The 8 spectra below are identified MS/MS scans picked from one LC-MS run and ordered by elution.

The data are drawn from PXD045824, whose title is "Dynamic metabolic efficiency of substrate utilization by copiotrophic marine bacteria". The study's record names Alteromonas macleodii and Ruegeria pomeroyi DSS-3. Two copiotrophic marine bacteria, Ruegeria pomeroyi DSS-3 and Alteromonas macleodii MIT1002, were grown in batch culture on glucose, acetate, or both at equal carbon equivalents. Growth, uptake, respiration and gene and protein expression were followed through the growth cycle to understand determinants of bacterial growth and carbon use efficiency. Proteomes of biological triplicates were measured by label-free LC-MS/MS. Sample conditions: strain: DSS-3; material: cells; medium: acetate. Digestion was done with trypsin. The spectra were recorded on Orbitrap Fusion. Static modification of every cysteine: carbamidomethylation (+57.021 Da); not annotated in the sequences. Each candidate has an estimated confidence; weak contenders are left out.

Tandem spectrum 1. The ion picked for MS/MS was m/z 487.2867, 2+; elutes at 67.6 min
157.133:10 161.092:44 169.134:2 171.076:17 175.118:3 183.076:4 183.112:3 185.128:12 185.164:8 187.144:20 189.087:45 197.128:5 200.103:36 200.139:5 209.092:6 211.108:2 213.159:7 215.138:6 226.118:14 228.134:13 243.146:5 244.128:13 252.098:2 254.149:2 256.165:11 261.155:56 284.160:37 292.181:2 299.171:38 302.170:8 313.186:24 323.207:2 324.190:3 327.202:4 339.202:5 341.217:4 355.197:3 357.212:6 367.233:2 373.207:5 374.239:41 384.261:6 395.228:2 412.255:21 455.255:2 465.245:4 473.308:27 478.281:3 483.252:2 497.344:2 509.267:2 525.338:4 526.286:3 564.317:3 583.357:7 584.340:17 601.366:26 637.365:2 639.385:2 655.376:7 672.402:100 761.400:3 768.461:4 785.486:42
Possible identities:
1. STIAQVLNK (confidence 99%)
Molecular formula: C42H76N12O14
Theoretical neutral mass: 972.5604 Da
Protein's organism: Ruegeria pomeroyi
Annotated peaks: int. IA-CO 157.133, a2 161.092, b2-H2O 171.076, int. IA 185.128, int. VL-CO 185.164, int. TI-CO 187.144, b2 189.087, int. TI-H2O 197.128, int. AQ 200.103, int. QV-CO 200.139, int. VL 213.159, int. TI 215.138, int. QV 228.134, y2-H2O 243.146, y2-NH3 244.128, y2 261.155, b3-H2O 284.160, int. AQV 299.171, b3 302.170, int. IAQ 313.186, int. VLN 327.202, int. QVL 341.217, b4-H2O 355.197, y3-NH3 357.212, b4 373.207, y3 374.239, int. IAQV 412.255, y4 473.308, precursor-H2O++ 478.281, b5-H2O 483.252, y5-NH3 584.340, y5 601.366, y6-NH3 655.376, y6 672.402, y7-NH3 768.461, y7 785.486

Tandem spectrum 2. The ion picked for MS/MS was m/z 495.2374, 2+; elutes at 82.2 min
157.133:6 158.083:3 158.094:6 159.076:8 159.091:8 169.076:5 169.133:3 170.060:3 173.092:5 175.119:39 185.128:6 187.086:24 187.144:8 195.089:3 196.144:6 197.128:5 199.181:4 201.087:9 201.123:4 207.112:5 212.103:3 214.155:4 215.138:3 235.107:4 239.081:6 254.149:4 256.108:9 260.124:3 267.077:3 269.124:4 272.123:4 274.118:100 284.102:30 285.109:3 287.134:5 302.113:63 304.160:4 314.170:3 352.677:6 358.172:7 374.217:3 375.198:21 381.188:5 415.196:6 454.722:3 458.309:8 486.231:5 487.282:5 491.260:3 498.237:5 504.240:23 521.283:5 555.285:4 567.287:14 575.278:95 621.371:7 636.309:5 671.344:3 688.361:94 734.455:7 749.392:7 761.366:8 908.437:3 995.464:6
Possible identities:
1. DWLAEAER (confidence 99%)
Molecular formula: C43H64N12O15
Theoretical neutral mass: 988.4614 Da
Protein's organism: Ruegeria pomeroyi
Annotated peaks: int. LA-CO 157.133, y1-NH3 158.094, imm W 159.091, int. AE-CO 173.092, y1 175.119, int. LA 185.128, int. AE 201.087, int. AEA 272.123, a2 274.118, b2-H2O 284.102, y2-NH3 287.134, b2 302.113, y2 304.160, int. LAE 314.170, y3-NH3 358.172, y3 375.198, b3 415.196, b4 486.231, y4 504.240, y5 575.278, y6 688.361

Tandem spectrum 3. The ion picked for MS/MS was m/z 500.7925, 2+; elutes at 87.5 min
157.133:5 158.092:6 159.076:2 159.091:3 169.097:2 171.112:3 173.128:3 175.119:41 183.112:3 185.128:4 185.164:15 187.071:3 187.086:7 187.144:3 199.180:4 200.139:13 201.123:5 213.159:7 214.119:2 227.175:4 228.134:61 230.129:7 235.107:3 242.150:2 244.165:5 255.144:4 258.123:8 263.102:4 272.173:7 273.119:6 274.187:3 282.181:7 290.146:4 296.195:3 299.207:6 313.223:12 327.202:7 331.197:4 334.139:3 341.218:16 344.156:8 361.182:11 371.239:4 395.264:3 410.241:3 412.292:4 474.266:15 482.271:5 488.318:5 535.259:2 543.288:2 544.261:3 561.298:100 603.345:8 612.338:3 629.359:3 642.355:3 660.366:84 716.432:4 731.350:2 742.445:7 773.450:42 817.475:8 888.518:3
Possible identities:
1. GGILVSLADR (confidence 99%)
Molecular formula: C43H77N13O14
Theoretical neutral mass: 999.5713 Da
Protein's organism: Ruegeria pomeroyi
Annotated peaks: y1-NH3 158.092, int. AD-CO 159.076, int. GI 171.112, int. SL-CO 173.128, y1 175.119, int. SL-H2O 183.112, int. LV-CO 185.164, int. AD 187.071, int. IL-CO 199.180, a3 200.139, int. SL 201.123, int. LV 213.159, int. IL 227.175, b3 228.134, y2-NH3 273.119, y2 290.146, a4 313.223, b4 341.218, y3-NH3 344.156, y3 361.182, y4 474.266, y5-H2O 543.288, y5 561.298, y6-H2O 642.355, y6 660.366, y7 773.450
Apparently also in the isolation window: LATLDTVLR/2 at m/z 501.30, with b2 185.128, y4 488.318, y5 603.345, y6 716.432, y7 817.475, y8 888.518

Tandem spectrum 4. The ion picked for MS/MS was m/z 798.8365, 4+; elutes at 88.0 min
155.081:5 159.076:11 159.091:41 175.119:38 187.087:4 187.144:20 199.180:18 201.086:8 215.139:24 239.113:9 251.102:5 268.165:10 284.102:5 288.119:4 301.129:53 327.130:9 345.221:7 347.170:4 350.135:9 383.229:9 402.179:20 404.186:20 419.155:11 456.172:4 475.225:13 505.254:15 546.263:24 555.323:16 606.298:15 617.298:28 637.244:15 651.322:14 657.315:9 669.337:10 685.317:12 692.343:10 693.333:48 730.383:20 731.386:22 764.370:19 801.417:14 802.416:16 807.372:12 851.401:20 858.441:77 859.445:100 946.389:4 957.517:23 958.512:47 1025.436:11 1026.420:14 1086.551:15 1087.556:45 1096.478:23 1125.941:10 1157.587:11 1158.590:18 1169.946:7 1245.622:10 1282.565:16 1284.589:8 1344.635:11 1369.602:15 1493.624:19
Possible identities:
1. YHTPGLWANTCCTHPDWDESASTCAVR (confidence 99%)
Molecular formula: C135H194N40O45S3
Theoretical neutral mass: 3191.3284 Da
Protein's organism: Ruegeria pomeroyi
Annotated peaks: imm W 159.091, y1 175.119, int. PGL 268.165, int. ESA 288.119, b2 301.129, y3 345.221, y6++ 347.170, b3 402.179, y4 505.254, y5 606.298, b6-H2O 651.322, b6 669.337, y6 693.333, y7 764.370, y8 851.401, y16++ 946.389, y13 1493.624
Apparently also in the isolation window: ADYSAEVGALAAAGGDR/2 at m/z 797.38, with b3 350.135, y4 404.186, y5 475.225, y6 546.263, y7 617.298, b6 637.244, y8 730.383, y9 801.417, y10 858.441, y12 1086.551, y13 1157.587

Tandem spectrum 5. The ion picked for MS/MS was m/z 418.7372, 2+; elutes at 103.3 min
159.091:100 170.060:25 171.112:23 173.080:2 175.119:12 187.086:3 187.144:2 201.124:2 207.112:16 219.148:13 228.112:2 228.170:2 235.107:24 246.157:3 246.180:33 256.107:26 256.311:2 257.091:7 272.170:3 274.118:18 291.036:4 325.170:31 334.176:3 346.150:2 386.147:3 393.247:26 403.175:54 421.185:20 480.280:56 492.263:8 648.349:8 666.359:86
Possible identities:
1. GLWSFVK (confidence 98%)
Molecular formula: C42H61N9O9
Theoretical neutral mass: 835.4592 Da
Protein's organism: Ruegeria pomeroyi
Annotated peaks: imm W 159.091, b2 171.112, int. SF-CO 207.112, y2-H2O 228.170, int. SF 235.107, y2 246.180, int. WS-H2O 256.107, int. WS 274.118, y5-NH3++ 325.170, int. SFV 334.176, y3 393.247, int. WSF-H2O 403.175, int. WSF 421.185, y4 480.280, y5-H2O 648.349, y5 666.359

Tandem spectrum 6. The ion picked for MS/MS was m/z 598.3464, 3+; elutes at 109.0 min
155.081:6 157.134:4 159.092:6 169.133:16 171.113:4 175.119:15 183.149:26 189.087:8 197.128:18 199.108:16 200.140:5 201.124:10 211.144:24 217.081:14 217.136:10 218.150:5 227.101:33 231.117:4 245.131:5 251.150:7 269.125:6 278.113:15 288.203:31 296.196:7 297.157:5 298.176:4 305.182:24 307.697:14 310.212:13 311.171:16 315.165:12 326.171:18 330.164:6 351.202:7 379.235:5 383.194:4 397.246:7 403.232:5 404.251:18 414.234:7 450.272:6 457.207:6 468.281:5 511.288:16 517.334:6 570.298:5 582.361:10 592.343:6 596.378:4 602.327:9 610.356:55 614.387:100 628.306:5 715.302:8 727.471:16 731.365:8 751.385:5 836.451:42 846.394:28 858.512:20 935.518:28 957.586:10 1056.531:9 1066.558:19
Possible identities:
1. KGEPVVPEVMIPLVSAK (confidence 99%)
Molecular formula: C82H141N19O23S
Theoretical neutral mass: 1792.0168 Da
Protein's organism: Ruegeria pomeroyi
Annotated peaks: int. PV-CO 169.133, int. IP-CO 183.149, int. PV 197.128, int. EP-CO 199.108, y2-H2O 200.140, y2-NH3 201.124, int. IP 211.144, int. MI-CO 217.136, y2 218.150, int. EP 227.101, int. VM 231.117, int. MI 245.131, int. PVV 296.196, b3-H2O 297.157, y3 305.182, y6++ 307.697, int. PLV 310.212, b3 315.165, int. EPV 326.171, int. GEPV 383.194, int. PLVS 397.246, y4 404.251, int. PLVSA 468.281, b5 511.288, y5 517.334, int. PEVMI 570.298, a6 582.361, y11++ 592.343, y6-H2O 596.378, b6 610.356, y6 614.387, y7 727.471, b8 836.451, y8 858.512, b9 935.518, y9 957.586, b10 1066.558
Apparently also in the isolation window: GGYFPVNPIDEAQDLR/3 at m/z 597.62, with y1 175.119, b3 278.113, y2 288.203, y3 403.232, y5 602.327, y6 731.365, y7 846.394, y9 1056.531

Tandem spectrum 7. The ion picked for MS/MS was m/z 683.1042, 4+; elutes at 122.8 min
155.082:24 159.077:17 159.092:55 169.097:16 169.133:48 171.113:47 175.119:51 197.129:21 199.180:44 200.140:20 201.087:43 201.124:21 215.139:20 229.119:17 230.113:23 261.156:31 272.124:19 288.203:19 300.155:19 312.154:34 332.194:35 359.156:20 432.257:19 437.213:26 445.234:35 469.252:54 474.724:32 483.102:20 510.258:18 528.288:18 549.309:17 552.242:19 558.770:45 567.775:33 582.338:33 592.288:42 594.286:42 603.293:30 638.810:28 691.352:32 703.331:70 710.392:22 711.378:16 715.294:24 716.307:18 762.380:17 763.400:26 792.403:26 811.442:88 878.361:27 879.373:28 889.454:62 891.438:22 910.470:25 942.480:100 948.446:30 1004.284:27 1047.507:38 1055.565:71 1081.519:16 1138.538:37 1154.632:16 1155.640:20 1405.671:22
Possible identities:
1. GIPVDIHAEEGVSAAEVIMTQLHAGGK (confidence 90%)
Molecular formula: C118H193N33O39S
Theoretical neutral mass: 2728.3854 Da
Protein's organism: Ruegeria pomeroyi
Annotated peaks: b2 171.113, int. SAA 230.113, y3 261.156, int. AAE 272.124, int. AEV 300.155, int. PVD 312.154, y4 332.194, int. SAAE 359.156, int. DIHA 437.213, y5 469.252, y10++ 528.288, y6 582.338, y7 710.392, y8 811.442, precursor+++ 910.470, y9 942.480, y10 1055.565, y11 1154.632, y11 isotope 1155.640

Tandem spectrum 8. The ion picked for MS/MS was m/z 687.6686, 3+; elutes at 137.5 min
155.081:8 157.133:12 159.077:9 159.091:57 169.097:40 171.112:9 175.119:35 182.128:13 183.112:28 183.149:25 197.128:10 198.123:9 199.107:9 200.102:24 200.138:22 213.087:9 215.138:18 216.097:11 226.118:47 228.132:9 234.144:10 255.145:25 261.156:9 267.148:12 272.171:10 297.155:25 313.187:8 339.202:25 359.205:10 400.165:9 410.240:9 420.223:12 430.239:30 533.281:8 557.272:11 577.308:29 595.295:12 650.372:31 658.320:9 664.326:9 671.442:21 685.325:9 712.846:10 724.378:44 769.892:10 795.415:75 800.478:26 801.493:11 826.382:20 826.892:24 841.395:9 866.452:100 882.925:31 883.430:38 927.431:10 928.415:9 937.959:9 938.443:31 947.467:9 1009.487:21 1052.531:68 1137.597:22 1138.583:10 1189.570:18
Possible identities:
1. APQLADFEHWAAFFASPR (confidence 99%)
Molecular formula: C98H133N25O25
Theoretical neutral mass: 2059.9904 Da
Protein's organism: Ruegeria pomeroyi
Annotated peaks: int. AS 159.077, imm W 159.091, b2 169.097, y1 175.119, int. PQ-CO 198.123, int. PQ 226.118, y2-NH3 255.145, y2 272.171, b3 297.155, int. QLA 313.187, int. PQL 339.202, y3 359.205, b4 410.240, y4 430.239, y5 577.308, y10++ 595.295, y6 724.378, y7 795.415, y14++ 826.382, y8 866.452, y15++ 882.925, y15++ isotope 883.430, y16-H2O++ 937.959, y16-NH3++ 938.443, y9 1052.531